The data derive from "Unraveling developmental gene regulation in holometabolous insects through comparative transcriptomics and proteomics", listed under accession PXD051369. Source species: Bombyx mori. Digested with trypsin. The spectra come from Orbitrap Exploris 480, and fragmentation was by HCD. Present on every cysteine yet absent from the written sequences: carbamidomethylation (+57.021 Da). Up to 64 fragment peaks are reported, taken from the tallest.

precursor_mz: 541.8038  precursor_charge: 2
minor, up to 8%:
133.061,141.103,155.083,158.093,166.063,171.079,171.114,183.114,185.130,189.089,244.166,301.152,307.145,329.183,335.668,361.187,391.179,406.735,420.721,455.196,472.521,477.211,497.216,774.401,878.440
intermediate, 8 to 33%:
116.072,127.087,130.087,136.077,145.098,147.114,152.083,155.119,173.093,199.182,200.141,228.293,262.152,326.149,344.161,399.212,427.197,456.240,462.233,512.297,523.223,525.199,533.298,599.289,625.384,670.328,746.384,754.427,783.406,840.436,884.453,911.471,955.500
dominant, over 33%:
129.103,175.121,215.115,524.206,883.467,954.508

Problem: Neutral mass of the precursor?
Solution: 1081.593 Da, obtained as 2 × (m/z − 1.00728).

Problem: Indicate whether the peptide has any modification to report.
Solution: No modification to report.

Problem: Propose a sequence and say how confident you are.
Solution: KAEEILHSR - 0.99

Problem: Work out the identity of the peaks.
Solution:
158.093	y1-NH3
175.121	y1
183.114	b2-NH3
200.141	b2
262.152	y2
329.183	b3
399.212	y3
512.297	y4
533.298	prec-NH3(2+)
625.384	y5
754.427	y6
883.467	y7
954.508	y8

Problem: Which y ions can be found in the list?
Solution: y1, y2, y3, y4, y5, y6, y7 and y8.

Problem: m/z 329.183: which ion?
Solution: At m/z 329.183: b3, corresponding to the first 3 residues (KAE), charge 1+.

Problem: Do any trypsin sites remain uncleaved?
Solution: 1 (after K1).

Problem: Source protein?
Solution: Aspartate aminotransferase (732869, Q1HQC7), residues 83 to 91.